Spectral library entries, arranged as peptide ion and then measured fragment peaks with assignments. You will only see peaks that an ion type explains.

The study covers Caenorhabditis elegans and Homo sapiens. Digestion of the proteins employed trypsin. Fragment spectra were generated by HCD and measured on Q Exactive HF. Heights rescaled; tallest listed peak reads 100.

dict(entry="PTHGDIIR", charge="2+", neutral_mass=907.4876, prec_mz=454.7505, m_z=[70.065, 74.060, 86.096, 110.071, 112.087, 158.093, 171.113, 175.119, 195.089, 199.107, 211.118, 221.103, 239.113, 271.176, 286.138, 288.203, 310.113, 318.156, 336.166, 355.701, 401.287, 406.222, 423.198, 508.215, 516.313, 573.335, 710.393], rel_int=[100, 4, 26, 74, 2, 3, 19, 23, 7, 4, 2, 3, 10, 3, 2, 5, 2, 3, 2, 6, 17, 3, 3, 2, 5, 36, 11], label=["immonium P", "immonium T", "immonium L/I", "immonium H", "immonium R-17", "y1-17", "a2", "y1", "int. HG", "b2", "int. TH-28", "int. TH-18", "int. TH", "y2-17", "int. GDI", "y2", "int. HGD", "b3-18", "b3", "y6^2", "y3", "y7^2", "int. HGDI", "b5", "y4", "y5", "y6"])
Match confidence: very high

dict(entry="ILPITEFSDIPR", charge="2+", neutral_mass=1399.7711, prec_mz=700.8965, m_z=[102.055, 120.081, 175.119, 199.180, 227.174, 255.143, 272.170, 298.139, 312.190, 316.149, 385.255, 441.231, 587.311, 734.382, 863.423, 964.471, 1077.552, 1078.559, 1174.610], rel_int=[9, 61, 48, 62, 25, 7, 19, 31, 10, 32, 34, 9, 15, 38, 20, 100, 11, 13, 26], label=["immonium E", "immonium F", "y1", "a2", "b2", "y2-17", "y2", "int. SDI-18", "int. PIT", "int. SDI", "y3", "int. PITE", "y5", "y6", "y7", "y8", "y9", "y9 M+1", "y10"])
Match confidence: high

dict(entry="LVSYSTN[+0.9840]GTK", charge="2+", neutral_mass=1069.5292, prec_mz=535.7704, m_z=[84.081, 86.096, 129.102, 130.086, 136.075, 147.113, 185.165, 187.107, 213.160, 223.106, 248.160, 251.102, 300.195, 305.182, 402.197, 420.208, 503.240, 521.257, 608.290, 771.348, 858.382], rel_int=[12, 100, 30, 11, 16, 38, 81, 3, 23, 11, 2, 4, 3, 17, 2, 18, 3, 8, 14, 4, 22], label=["immonium K-17", "immonium L/I", "y1-18", "y1-17", "immonium Y", "y1", "a2", "int. VS", "b2", "int. SY-28", "y2", "int. SY", "b3", "y3", "y4-18", "y4", "y5-18", "y5", "y6", "y7", "y8"])
Match confidence: very high

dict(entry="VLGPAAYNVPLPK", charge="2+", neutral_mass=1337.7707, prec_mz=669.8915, m_z=[127.086, 129.102, 136.076, 141.102, 147.112, 155.081, 169.097, 185.165, 213.159, 226.118, 226.154, 240.135, 244.165, 270.182, 278.112, 297.155, 349.151, 357.249, 377.181, 454.301, 535.304, 553.366, 616.309, 667.416, 830.476, 901.511, 972.547, 1069.596, 1126.623], rel_int=[37, 14, 6, 20, 11, 52, 21, 96, 31, 39, 17, 14, 100, 10, 5, 17, 5, 6, 8, 79, 4, 8, 7, 18, 40, 37, 22, 6, 28], label=["int. GP-28", "y1-18", "immonium Y", "int. PA-28", "y1", "int. GP", "int. PA", "a2", "b2", "int. GPA", "y2-18", "int. PAA", "y2", "b3", "int. YN", "int. GPAA", "int. AYN", "y3", "int. YNV", "y4", "y10^2", "y5", "int. PAAYNV", "y6", "y7", "y8", "y9", "y10", "y11"])
Match confidence: very high

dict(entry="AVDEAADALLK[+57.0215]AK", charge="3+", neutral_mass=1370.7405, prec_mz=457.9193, m_z=[102.055, 129.102, 130.086, 143.118, 147.112, 171.112, 200.139, 201.123, 218.149, 258.108, 286.139, 300.154, 316.113, 329.144, 371.192, 385.252, 387.147, 403.265, 516.348, 629.435, 700.469, 815.496, 886.535, 957.570], rel_int=[5, 10, 6, 100, 11, 21, 2, 3, 6, 8, 4, 6, 20, 2, 2, 2, 3, 15, 17, 8, 10, 9, 8, 5], label=["immonium E", "y1-18", "y1-17", "a2", "y1", "b2", "y2-18", "y2-17", "y2", "int. AAD", "b3", "int. DAL", "int. DEA", "int. AADA", "int. ADAL", "y3-18", "int. DEAA", "y3", "y4", "y5", "y6", "y7", "y8", "y9"])
Match confidence: high